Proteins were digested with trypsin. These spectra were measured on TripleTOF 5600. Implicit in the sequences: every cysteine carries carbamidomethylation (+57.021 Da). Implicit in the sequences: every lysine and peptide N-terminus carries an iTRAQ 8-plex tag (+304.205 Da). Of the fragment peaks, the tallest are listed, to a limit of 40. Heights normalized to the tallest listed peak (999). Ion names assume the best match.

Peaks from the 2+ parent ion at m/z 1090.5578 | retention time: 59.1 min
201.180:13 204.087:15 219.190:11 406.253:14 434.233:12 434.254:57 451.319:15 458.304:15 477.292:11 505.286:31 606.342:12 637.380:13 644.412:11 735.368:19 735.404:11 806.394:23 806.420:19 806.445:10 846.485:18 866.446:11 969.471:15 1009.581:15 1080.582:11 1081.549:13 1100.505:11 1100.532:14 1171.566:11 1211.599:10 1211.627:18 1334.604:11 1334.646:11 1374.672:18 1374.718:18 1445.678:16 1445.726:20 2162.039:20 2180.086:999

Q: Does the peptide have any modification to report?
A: No, none to report.

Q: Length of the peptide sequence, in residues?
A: Length: 17 residues.

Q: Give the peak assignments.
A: 406.253 a1; 434.254 b1; 458.304 y4; 477.292 a2; 505.286 b2; 606.342 b3; 644.412 y6; 735.368 b4; 806.420 b5; 846.485 y8; 969.471 b6; 1080.582 y10; 1081.549 precursor-H2O²⁺; 1100.532 b7; 1171.566 b8; 1211.627 y11; 1334.604 b9; 1374.672 y12; 1445.726 y13; 2180.086 precursor

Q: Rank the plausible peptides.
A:
  EATEAYMAYAMSVLLGR, probability 0.99